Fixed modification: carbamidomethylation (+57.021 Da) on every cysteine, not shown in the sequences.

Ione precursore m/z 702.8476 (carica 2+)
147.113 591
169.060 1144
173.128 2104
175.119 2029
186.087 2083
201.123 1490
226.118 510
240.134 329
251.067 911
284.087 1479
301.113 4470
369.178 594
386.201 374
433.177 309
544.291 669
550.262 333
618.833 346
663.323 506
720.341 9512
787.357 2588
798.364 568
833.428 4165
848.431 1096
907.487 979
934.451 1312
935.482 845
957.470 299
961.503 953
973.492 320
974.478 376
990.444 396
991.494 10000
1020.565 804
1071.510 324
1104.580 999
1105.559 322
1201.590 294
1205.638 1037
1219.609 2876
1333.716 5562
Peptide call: GQDLGTLGSCLQR
Confidence: 99%
Precursor error: -1.5 ppm | Share of listed intensity explained: 61% | Bond coverage: 7 of 12 | From protein: Collagen alpha-3(IV) chain (COL4A3, Q01955) | Protein's organism: Homo sapiens | Measured neutral mass: 1403.681 Da
Peak annotations: b2-NH3 (169.060), y1 (175.119), b2 (186.087), b3-NH3 (284.087), b3 (301.113), y5 (663.323), y6 (720.341), y7 (833.428), y9-H2O (973.492), y9-NH3 (974.478), y9 (991.494), y10 (1104.580), y11-H2O (1201.590), y11 (1219.609)

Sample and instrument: The material is from Homo sapiens. The sample: material: kidney glomeruli (laser-microdissected, FFPE biopsy); clinical group: membranous nephropathy. Proteins were cut into peptides with trypsin. The instrument was Q Exactive.